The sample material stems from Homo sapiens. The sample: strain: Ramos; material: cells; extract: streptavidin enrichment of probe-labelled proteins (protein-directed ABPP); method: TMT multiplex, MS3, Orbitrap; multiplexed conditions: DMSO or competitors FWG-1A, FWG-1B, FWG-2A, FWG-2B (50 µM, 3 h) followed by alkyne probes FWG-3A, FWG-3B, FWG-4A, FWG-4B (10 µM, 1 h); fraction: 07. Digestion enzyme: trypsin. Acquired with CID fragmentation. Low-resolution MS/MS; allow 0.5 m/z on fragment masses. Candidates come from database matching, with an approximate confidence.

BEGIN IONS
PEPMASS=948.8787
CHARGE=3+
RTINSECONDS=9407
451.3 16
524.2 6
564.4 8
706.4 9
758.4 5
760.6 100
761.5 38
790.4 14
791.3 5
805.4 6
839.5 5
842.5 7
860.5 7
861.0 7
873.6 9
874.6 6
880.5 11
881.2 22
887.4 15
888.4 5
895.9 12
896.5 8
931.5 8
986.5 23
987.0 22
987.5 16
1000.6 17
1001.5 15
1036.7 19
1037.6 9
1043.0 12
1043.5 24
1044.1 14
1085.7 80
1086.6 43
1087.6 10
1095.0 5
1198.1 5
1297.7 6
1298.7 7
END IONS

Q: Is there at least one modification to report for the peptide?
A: Yes. Present: a TMTpro tag on the N-terminus and a TMTpro tag on K20.

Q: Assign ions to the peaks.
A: 451.3 y1 +K[+304.2071] | 564.4 y2 +L | 760.6 y4 +PV | 873.6 y5 +L | 1036.7 y6 +Y | 880.5 y13(2+) | 790.4 b4 | 887.4 b5 +P | 986.5 b6 +V | 1085.7 b7 +V | 1297.7 b9 +PD | 805.4 b12(2+) +PDV | 987.0 b15(2+) +SIY | 1043.5 b16(2+) +L | 839.5 b13-H2O(2+) | 895.9 b14-H2O(2+) | 761.5 y4 iso1 | 791.3 b4 iso1 | 874.6 y5 iso1 | 888.4 b5 iso1 | 1037.6 y6 iso1 | 1086.6 b7 iso1

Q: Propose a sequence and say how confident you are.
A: [+304.2071]-DLQEPVVPDPDVSIYLPVLK[+304.2071]
P(correct): 99%

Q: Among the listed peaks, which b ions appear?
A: b4, b5, b6, b7, b9, b12, b15 and b16.

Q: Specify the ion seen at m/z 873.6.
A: The identity of the m/z 873.6 peak is y5: the last 5 residues (LPVLK), charge 1+.